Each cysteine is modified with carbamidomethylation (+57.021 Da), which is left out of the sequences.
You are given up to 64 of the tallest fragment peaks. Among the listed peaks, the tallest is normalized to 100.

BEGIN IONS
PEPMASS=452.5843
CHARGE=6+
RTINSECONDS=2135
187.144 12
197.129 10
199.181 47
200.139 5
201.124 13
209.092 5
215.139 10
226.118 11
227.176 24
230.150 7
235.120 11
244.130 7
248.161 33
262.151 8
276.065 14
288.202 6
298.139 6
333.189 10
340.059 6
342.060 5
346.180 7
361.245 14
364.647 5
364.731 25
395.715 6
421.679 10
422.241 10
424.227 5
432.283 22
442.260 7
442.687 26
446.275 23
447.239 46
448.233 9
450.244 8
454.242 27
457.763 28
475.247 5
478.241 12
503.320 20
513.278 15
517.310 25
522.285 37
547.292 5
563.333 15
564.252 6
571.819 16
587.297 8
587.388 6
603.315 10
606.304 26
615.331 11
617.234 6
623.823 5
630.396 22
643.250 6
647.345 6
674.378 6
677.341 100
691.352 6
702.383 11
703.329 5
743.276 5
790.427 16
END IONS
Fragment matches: b2-H2O = 226.118, y2-H2O = 230.150, b2 = 244.130, y2 = 248.161, b6^2 = 346.180, y3 = 361.245, b7^2 = 395.715, b8^2 = 424.227, y4 = 432.283, internal-PHVN = 448.233, a4 = 450.244, b4 = 478.241, y5 = 503.320, b10-H2O^2 = 522.285, b6 = 691.352, b7 = 790.427
Suggested sequence: DKPHVNVGTIGHVDHGKTTLTAAITK
Conf.: good
Other contenders: none
Chemical formula: C118H196N36O37
Monoisotopic mass: 2709.4562 Da
Mass error: +2.2 ppm
Explained intensity: 23%
Precursor neutral mass: 2709.462 Da

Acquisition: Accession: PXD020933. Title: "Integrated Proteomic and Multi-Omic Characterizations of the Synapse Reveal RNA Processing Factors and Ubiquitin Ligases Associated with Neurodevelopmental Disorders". Species listed for the study: Homo sapiens and Mus musculus. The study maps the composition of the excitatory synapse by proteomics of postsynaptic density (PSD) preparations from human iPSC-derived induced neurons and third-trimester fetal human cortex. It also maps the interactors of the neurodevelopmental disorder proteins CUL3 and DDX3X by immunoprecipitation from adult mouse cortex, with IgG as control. The protease here was trypsin. The spectra come from Q Exactive, and fragmentation was by HCD.